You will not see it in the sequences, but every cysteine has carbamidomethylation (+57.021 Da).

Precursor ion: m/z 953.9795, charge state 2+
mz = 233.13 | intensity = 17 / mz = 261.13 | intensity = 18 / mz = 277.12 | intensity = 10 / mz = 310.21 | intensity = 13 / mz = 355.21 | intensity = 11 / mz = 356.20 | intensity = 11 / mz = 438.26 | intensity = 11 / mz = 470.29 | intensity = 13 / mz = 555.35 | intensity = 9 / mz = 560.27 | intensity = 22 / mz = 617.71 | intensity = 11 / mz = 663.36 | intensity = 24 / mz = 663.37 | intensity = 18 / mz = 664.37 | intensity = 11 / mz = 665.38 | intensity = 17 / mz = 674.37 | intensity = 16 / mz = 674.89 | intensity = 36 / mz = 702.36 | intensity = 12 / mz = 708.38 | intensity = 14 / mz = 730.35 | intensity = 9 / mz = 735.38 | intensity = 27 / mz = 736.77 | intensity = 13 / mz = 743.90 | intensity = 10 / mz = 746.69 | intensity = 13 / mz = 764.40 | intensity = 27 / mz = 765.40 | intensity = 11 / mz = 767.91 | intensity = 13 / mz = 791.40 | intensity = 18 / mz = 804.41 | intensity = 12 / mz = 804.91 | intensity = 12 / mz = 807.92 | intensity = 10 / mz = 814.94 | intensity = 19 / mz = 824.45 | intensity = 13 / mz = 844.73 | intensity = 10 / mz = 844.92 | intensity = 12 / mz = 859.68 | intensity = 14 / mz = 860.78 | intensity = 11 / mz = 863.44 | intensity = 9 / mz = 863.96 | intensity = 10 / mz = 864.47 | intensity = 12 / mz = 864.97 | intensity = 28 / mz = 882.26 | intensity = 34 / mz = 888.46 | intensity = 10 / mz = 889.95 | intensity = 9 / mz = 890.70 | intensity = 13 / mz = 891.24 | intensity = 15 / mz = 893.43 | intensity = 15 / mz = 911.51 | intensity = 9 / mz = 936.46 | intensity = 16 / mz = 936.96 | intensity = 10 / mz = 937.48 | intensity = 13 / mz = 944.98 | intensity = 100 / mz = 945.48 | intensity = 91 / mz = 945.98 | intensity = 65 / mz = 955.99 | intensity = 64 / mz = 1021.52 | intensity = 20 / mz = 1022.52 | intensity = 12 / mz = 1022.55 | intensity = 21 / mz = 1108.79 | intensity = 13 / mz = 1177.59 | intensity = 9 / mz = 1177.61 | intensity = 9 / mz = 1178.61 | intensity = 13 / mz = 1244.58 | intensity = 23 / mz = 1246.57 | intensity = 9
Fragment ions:
- 310.21: y2 +KY
- 438.26: y3 +Q
- 663.36: y5 +PQ
- 764.40: y6 +T
- 893.43: y7 +E
- 1021.52: y8 +K
- 1177.59: y10 +GV
- 674.37: y12(2+) +GL
- 261.13: b2 +EM
- 560.27: b5 +LGE
- 730.35: b7 +GL
- 1244.58: b12
- 356.20: b3-18
- 233.13: a2
- 702.36: a7
- 944.98: precursor-18(2+)
- 765.40: y6 13C
- 1022.52: y8 13C
Best match: EMLGEGLGVKETPQQKY (0.99)
Calculated mass: 1905.9506 Da
Mass error: -3.2 ppm
Cleavages seen: 9 of 16
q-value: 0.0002
Organism: Homo sapiens
Precursor neutral mass: 1905.944 Da

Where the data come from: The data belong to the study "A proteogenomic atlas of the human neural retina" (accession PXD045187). Species: Homo sapiens. Sample conditions: material: neural retina; clinical group: healthy (no visual impairment). Peptides were generated by digestion with chymotrypsin. Measurements were performed with timsTOF Pro 2 as the instrument. Fragments were measured at unit resolution, so match them within 0.5 m/z.